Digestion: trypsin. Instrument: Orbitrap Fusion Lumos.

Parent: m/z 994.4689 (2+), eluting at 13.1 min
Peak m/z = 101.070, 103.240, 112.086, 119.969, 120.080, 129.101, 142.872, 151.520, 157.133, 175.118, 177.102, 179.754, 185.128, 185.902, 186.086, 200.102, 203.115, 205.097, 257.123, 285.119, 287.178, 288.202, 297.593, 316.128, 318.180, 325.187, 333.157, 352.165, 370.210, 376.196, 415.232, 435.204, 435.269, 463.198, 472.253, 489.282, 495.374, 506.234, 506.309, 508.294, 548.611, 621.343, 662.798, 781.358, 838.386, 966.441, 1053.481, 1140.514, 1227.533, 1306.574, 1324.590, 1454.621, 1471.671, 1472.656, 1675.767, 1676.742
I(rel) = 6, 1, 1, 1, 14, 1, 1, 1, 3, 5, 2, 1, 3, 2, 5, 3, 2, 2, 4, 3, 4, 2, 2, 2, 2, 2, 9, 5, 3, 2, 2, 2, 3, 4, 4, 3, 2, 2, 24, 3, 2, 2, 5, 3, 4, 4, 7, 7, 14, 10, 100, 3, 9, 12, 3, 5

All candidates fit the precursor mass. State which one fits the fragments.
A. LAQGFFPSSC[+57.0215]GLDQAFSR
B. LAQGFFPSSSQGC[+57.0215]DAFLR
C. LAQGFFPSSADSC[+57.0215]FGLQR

The answer is B.

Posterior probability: 99%
Peak annotations: 175.118 -> y1 | 288.202 -> y2 | 435.269 -> y3 | 506.309 -> y4 | 621.343 -> y5 | 781.358 -> y6 | 838.386 -> y7 | 966.441 -> y8 | 1053.481 -> y9 | 1140.514 -> y10 | 1227.533 -> y11 | 1324.590 -> y12 | 662.798 -> y12 2+ | 1471.671 -> y13 | 1675.767 -> y15 | 185.128 -> b2 | 370.210 -> b4 | 489.282 -> y4-NH3 | 1306.574 -> y12-H2O | 1454.621 -> y13-NH3 | 157.133 -> a2 | 177.102 -> int(GF-CO) | 186.086 -> int(QG) | 200.102 -> int(AQ) | 205.097 -> int(GF) | 257.123 -> int(AQG) | 333.157 -> int(QGF) | 352.165 -> int(GFF) | 101.070 -> imm. Q | 112.086 -> imm. R-NH3 | 120.080 -> imm. F